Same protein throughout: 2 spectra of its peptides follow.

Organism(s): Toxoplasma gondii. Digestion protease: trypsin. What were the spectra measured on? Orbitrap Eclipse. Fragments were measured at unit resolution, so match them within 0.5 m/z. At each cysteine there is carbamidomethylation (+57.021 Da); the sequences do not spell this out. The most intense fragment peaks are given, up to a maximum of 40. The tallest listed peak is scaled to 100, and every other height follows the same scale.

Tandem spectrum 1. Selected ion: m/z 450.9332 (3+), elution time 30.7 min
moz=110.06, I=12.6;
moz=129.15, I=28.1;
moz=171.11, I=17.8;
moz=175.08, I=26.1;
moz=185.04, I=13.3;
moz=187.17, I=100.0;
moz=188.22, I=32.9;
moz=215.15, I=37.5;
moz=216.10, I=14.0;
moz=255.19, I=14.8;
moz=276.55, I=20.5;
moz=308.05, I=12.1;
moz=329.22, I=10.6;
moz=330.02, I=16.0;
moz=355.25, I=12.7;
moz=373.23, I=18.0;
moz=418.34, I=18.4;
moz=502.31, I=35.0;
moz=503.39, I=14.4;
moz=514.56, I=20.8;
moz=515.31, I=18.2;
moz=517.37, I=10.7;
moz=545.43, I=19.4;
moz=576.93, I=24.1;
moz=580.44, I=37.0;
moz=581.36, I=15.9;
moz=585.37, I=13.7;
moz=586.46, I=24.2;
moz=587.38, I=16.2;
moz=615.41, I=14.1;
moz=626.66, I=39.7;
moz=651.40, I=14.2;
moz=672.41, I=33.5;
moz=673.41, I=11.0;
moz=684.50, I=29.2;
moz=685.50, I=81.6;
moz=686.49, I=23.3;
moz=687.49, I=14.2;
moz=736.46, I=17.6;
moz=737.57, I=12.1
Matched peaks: 175.08: y1 +R, 373.23: y3 +TP, 187.17: y3++, 502.31: y4 +E, 615.41: y5 +L, 672.41: y6 +G, 576.93: y10++, 626.66: y11++ +V, 355.25: b3 +VVR, 580.44: b5 +PQ, 736.46: b7 +VG, 255.19: y2-NH3, 171.11: a2, 503.39: y4 M+1, 581.36: b5 M+1, 673.41: y6 M+1
Rank 1: VVRPQVGLETPR, 0.99

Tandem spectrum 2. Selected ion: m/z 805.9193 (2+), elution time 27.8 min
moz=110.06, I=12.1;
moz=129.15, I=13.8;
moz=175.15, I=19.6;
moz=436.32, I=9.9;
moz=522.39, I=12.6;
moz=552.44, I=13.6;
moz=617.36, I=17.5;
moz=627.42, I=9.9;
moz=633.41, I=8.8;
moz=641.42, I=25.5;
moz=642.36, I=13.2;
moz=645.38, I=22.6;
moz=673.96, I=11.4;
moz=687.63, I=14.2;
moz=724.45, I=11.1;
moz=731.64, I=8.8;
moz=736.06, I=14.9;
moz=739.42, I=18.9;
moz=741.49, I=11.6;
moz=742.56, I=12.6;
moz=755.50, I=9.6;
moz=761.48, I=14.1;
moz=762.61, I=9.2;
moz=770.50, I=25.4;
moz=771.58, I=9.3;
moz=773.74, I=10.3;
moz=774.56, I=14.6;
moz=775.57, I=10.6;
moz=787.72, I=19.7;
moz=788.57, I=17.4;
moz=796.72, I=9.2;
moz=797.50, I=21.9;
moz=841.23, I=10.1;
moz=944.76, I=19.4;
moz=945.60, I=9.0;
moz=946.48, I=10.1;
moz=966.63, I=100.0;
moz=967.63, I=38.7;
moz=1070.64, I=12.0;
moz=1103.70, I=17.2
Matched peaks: 175.15: y1 +R, 770.50: y7, 966.63: y9 +PV, 1103.70: y10 +H, 552.44: y10++, 673.96: y13++ +ATA, 755.50: y14++ +Y, 645.38: b6, 742.56: b7 +P, 627.42: b6-H2O, 724.45: b7-H2O, 617.36: a6, 110.06: immonium H, 771.58: y7 M+1, 967.63: y9 M+1
Rank 1: TYATAHPVPLQAGER, 0.99

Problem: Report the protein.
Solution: MIZ/SP-RING zinc finger domain-containing protein (TGME49_244910, S8GPW1).

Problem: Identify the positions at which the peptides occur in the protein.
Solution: VVRPQVGLETPR (212-223), TYATAHPVPLQAGER (301-315).

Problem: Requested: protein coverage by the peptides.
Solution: 27 out of 1304 residues (2%).